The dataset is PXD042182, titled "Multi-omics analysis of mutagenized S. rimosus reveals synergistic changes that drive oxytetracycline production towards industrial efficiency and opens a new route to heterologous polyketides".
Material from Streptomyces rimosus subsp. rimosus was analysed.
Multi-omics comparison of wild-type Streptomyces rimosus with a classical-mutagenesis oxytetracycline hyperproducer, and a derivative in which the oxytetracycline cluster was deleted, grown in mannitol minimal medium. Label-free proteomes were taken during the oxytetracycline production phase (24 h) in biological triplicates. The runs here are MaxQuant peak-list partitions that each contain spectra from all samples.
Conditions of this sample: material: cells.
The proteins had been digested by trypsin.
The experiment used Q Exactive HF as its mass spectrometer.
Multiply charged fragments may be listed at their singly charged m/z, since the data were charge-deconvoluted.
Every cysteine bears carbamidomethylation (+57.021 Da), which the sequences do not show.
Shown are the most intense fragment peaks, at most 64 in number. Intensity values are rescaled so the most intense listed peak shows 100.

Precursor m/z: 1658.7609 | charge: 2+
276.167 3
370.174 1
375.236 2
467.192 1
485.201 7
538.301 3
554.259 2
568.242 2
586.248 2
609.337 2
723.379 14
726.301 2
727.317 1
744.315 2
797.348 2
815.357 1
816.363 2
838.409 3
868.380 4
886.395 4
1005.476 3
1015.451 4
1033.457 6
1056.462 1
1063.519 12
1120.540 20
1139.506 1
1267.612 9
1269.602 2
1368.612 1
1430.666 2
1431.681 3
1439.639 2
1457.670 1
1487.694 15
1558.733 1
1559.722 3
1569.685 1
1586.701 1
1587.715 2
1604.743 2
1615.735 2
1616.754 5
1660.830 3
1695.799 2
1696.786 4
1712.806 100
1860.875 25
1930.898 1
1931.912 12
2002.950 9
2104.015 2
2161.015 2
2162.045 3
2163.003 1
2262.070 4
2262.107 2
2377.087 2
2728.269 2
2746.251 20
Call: GLADGGTPGGGTDTGTAAFPGAGYFGPGADNAYVTR
Probability correct: 0.90
Chemical formula: C144H210N40O51 | Calculated monoisotopic mass: 3315.5069 Da | Error: +0.1 ppm | Explained intensity: 59% | Bonds covered: 15 of 35 | From protein: NlpC/P60 domain-containing protein (SRIMR7_26005, A0ABY3Z630) | Residues: 252-287 | Species: Streptomyces rimosus
Peak annotations: y2+ (276.167); int(PGGGT) (370.174); y3+ (375.236); int(PGGGTD) (485.201); y4+ (538.301); b7-H2O+ (554.259); y5+ (609.337); y6+ (723.379); y7+ (838.409); b13+ (1056.462); y10+ (1063.519); y11+ (1120.540); b14-H2O+ (1139.506); y12+ (1267.612); b17-H2O+ (1368.612); y13+ (1430.666); y13+ 13C (1431.681); b18-H2O+ (1439.639); y14+ (1487.694); y15+ (1558.733); b19-H2O+ (1586.701); b19-H2O+ 13C (1587.715); y17+ (1712.806); y19+ (1930.898)